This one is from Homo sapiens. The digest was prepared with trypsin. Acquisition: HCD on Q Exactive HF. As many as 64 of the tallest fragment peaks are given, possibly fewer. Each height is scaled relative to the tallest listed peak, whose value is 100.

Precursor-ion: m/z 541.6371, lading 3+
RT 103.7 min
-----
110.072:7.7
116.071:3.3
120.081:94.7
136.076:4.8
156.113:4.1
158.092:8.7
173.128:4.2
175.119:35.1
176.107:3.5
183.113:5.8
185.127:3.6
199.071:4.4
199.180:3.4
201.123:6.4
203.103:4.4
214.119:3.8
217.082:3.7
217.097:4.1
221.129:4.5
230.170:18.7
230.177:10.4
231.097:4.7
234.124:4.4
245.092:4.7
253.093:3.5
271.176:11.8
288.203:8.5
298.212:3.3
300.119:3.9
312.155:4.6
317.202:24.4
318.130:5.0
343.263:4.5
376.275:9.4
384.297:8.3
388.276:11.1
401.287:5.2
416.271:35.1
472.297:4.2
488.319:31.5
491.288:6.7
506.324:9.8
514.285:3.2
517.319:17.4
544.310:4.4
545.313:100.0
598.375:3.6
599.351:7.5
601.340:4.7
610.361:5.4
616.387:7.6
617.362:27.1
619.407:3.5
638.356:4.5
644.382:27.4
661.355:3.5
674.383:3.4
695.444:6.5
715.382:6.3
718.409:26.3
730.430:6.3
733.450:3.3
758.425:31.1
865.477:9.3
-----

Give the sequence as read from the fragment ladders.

The neutral mass of the precursor (m/z 541.6371, 3+) is 1621.889 Da.

y series, read from the C-terminus, starting from water plus a proton (19.018):
y1 175.119: +156.101 = R
y2 288.203: +113.084 = L/I
y3 401.287: +113.084 = L/I
y4 488.319: +87.032 = S
y5 617.362: +129.043 = E
y6 718.409: +101.047 = T
y7 865.477: +147.068 = F
Between the last y ion and the whole peptide (MH+): 757.42 = a gap, not read here

Take a proton (1.007) as the start and read the b series from the N-terminus:
b1 317.202: +316.195 = S with the terminal +229.16
b2 416.271: +99.069 = V
b3 545.313: +129.042 = E
b4 644.382: +99.069 = V
b5 758.425: +114.043 = N

So the match is [+229.1629]-SVEVNFTESLLR, and its mass works out to 1621.888 Da. These steps cannot tell L from I.

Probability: 0.99
Ion assignments: 545.313 (b3+); 120.081 (immonium F); 175.119 (y1+); 416.271 (b2+); 488.319 (y4+); 758.425 (b5+); 644.382 (b4+); 617.362 (y5+); 718.409 (y6+); 317.202 (b1+); 230.170 (cleaved tag); 517.319 (a3+); 271.176 (y2-NH3+); 388.276 (a2+); 865.477 (y7+); 158.092 (y1-NH3+); 288.203 (y2+); 616.387 (a4+); 599.351 (y5-H2O+); 201.123 (internal SL); 730.430 (a5+); 183.113 (internal SL-H2O); 401.287 (y3+); 318.130 (internal TES); 231.097 (internal TE); 199.071 (internal ES-H2O); 203.103 (internal TE-CO); 173.128 (internal SL-CO); 300.119 (internal TES-H2O); 214.119 (internal VN); 217.082 (internal ES)